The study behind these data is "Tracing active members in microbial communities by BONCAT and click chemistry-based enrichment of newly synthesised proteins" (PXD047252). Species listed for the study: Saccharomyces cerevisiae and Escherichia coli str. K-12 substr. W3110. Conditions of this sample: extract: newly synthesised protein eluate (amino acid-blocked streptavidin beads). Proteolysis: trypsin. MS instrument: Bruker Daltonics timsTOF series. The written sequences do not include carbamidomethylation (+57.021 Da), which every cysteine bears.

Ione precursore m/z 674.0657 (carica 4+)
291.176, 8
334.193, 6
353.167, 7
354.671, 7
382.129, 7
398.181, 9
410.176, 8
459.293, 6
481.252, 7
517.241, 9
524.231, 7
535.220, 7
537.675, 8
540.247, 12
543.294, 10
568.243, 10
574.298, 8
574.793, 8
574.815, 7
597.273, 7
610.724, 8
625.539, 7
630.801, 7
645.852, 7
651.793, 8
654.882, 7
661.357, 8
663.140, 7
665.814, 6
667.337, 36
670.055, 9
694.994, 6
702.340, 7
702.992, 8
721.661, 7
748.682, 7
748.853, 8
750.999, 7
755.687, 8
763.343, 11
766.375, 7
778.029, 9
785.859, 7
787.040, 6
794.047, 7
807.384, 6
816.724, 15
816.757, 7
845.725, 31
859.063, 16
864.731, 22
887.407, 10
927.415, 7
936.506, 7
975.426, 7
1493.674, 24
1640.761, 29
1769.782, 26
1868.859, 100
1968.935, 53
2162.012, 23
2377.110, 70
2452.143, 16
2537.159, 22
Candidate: TGSAGGTGHVVEFCGEAIRDLSMEGR
ID confidence: 0.90
Lower-ranked matches: none
Elemental formula: C110H177N35O40S2
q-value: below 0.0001
Source protein: 3-isopropylmalate dehydratase large subunit (leuC, Q8XA00)
Taxon: Escherichia coli
Observed mass: 2692.234 Da
Residues the ladder does not order: G5-T7, H9-V10, G15-E16, A17-R26
Fragment ions:
y16+: 1868.859
y22+: 2377.110
y12++: 667.337
y24+++: 845.725
y14+: 1640.761
y15+: 1769.782
y13+: 1493.674
y19+: 2162.012
y25+++: 864.731
y23+++: 816.724
y10++: 574.298
y18+++: 702.340
b10-H2O+: 807.384